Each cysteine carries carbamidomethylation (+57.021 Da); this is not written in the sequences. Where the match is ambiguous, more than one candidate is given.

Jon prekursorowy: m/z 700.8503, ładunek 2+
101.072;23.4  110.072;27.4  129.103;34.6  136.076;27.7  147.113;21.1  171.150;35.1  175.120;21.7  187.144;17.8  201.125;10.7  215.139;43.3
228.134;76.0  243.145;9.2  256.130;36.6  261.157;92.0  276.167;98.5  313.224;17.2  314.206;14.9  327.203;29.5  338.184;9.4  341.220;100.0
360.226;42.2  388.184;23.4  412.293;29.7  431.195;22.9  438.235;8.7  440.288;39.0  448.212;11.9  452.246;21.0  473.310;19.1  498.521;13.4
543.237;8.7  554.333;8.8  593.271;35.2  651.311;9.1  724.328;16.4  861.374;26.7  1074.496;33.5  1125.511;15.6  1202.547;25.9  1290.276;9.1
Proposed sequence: VVQGGVHFEGDTR - confident
Mass error: +1.2 ppm
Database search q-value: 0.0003
Assignments:
- Imm-Q, 101.072
- Imm-H, 110.072
- a2, 171.150
- y1, 175.120
- y2, 276.167
- b3, 327.203
- y7++, 431.195
- y4, 448.212
- y11-NH3++, 593.271
- y12++, 651.311
- y6, 724.328
- y7, 861.374
- y10, 1074.496
- b11, 1125.511
- y11, 1202.547

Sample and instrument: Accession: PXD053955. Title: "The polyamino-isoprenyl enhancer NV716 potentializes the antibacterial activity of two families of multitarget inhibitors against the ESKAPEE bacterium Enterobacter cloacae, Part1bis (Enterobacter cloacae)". The sample material stems from Enterobacter cloacae. The sample: strain: ATCC 23355; material: cell lysate; extract: streptavidin enrichment of click-labelled proteins. Proteolysis: trypsin. These spectra were measured on Q Exactive Plus. Where isotope peaks gave a fragment's charge, it was converted to its singly charged m/z.